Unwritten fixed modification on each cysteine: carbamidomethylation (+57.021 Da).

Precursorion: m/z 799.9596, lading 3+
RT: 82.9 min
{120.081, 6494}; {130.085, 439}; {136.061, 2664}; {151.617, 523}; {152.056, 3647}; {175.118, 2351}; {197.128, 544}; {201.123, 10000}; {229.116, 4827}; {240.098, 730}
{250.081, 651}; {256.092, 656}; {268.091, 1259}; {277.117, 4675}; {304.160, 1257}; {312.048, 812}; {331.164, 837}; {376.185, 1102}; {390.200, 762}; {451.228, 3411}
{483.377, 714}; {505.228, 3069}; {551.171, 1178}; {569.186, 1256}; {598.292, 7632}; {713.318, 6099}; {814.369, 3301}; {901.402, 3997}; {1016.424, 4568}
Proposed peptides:
  DLFELDS[Phospho]S[Phospho]EGEDSTDFFER - confident, 99%
Modifications: phosphorylation on S7 and phosphorylation on S8
Calculated mass: 2396.8611 Da
Error: -1.7 ppm
Matched intensity: 80%
Cleavages seen: 11 of 18
Precursor neutral mass: 2396.857 Da
Order not shown by the fragments: D1-L2, L5-E11
Explained peaks:
175.12  y1
304.16  y2
451.23  y3
598.29  y4
713.32  y5
814.37  y6
901.40  y7
1016.42  y8
229.12  b2
376.19  b3
505.23  b4
201.12  a2
277.12  int. FE
390.20  int. LFE
120.08  immonium F

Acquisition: This sample is of Mus musculus origin. The study asks how doxorubicin-induced reprogramming of tumour endothelial cells alters angiocrine signalling and promotes chemoresistance in the MMTV-PyMT mouse breast cancer model. For phosphoproteomics, MMTV-PyMT tumour-derived cancer cells were primed with conditioned media from tumour endothelial cells treated with vehicle or doxorubicin, then treated with vehicle (PBS) or doxorubicin for 45 minutes or 2 days. Conditions of this sample: strain: MMTV-PyMT tumour-derived cancer cells; material: cultured tumour epithelial cells; time: 2 days; extract: phosphopeptides (TiO2 enrichment). Protease for the digest: trypsin. Instrument = Q Exactive.